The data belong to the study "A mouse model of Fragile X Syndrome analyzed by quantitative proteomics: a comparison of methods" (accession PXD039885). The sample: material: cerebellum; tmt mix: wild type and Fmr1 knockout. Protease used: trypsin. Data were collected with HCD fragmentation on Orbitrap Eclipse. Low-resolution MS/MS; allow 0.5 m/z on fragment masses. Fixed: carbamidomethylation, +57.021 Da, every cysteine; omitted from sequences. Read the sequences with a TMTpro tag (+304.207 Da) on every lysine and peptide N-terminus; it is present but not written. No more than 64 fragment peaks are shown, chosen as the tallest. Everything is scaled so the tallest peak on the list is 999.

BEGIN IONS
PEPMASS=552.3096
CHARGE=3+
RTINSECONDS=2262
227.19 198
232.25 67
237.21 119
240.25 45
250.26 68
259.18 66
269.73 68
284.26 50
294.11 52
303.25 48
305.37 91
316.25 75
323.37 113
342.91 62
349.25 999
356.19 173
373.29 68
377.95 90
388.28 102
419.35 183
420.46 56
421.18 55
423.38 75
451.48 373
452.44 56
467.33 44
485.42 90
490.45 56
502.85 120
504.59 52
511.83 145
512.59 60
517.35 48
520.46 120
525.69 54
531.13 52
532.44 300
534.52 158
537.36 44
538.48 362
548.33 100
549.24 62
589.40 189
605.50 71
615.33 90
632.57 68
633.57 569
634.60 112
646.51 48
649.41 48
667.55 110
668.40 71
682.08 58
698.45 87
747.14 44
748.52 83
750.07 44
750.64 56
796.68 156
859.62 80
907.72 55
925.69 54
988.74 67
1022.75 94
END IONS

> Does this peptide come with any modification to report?
Nope.

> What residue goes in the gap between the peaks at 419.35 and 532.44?
Difference 113.09, in line with leucine or isoleucine (L/I) (residue mass 113.08).

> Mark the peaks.
451.48 y(1), 538.48 y(2), 667.55 y(3), 796.68 y(4), 925.69 y(5), 1022.75 y(6), 511.83 y(6)++, 419.35 b(1), 532.44 b(2), 633.57 b(3), 859.62 b(5), 988.74 b(6), 520.46 y(2)-H2O, 605.50 a(3), 420.46 b(1) M+1, 452.44 y(1) M+1, 634.60 b(3) M+1

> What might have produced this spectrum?
#1 NLTPEEESK (confidence 0.99)

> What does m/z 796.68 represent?
The ion observed at m/z 796.68 is y(4). It represents the last 4 residues (EESK), charge 1+.

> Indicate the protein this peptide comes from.
Phosphatase and actin regulator 4 (Phactr4, Q501J7), residues 132 to 140.